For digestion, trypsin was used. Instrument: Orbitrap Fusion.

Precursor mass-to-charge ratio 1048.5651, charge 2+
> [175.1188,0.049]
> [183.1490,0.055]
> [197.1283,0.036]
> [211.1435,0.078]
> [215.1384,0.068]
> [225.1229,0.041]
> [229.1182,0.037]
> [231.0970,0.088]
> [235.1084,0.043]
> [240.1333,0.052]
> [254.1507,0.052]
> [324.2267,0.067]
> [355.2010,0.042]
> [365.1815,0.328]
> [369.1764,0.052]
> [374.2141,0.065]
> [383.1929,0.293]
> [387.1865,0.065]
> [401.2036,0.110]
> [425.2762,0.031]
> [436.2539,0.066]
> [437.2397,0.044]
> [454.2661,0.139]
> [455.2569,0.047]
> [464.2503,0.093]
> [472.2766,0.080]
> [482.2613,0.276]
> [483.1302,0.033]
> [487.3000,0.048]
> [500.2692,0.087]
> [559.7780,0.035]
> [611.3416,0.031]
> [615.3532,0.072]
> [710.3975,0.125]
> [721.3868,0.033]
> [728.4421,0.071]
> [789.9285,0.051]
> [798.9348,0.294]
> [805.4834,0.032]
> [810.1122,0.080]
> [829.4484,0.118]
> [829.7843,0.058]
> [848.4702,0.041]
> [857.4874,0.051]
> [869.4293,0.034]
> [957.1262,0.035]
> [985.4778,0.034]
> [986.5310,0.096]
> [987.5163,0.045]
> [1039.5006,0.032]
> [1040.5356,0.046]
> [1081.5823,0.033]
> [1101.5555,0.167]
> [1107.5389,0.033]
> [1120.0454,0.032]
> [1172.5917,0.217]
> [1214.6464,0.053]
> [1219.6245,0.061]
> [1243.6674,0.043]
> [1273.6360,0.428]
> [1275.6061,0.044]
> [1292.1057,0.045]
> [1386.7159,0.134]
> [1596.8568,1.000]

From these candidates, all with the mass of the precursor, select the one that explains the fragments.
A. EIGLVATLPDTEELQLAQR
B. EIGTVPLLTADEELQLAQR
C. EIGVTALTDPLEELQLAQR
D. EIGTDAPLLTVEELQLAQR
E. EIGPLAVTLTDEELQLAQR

It is B, EIGTVPLLTADEELQLAQR. b and y ions matched to peaks: 7 for A, 17 for B, 10 for C, 9 for D and 8 for E.

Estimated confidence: 99%
What each peak is: 1596.8568 = y14 | 1273.6360 = y11 | 798.9348 = y14^2 | 383.1929 = b4-H2O | 482.2613 = b5-H2O | 1172.5917 = y10 | 1101.5555 = y9 | 1386.7159 = y12 | 710.3975 = b7 | 401.2036 = b4 | 986.5310 = y8 | 500.2692 = b5 | 472.2766 = a5 | 211.1435 = PL internal | 615.3532 = y5 | 728.4421 = y6 | 215.1384 = a2 | 324.2267 = PLL internal | 374.2141 = y3 | 183.1490 = PL-CO internal | 857.4874 = y7 | 789.9285 = y14-H2O^2 | 175.1188 = y1 | 487.3000 = y4 | 355.2010 = GTVP internal | 225.1229 = b2-H2O | 848.4702 = y15^2 | 197.1283 = VP internal | 805.4834 = b8-H2O | 425.2762 = PLLT internal | 611.3416 = PLLTAD internal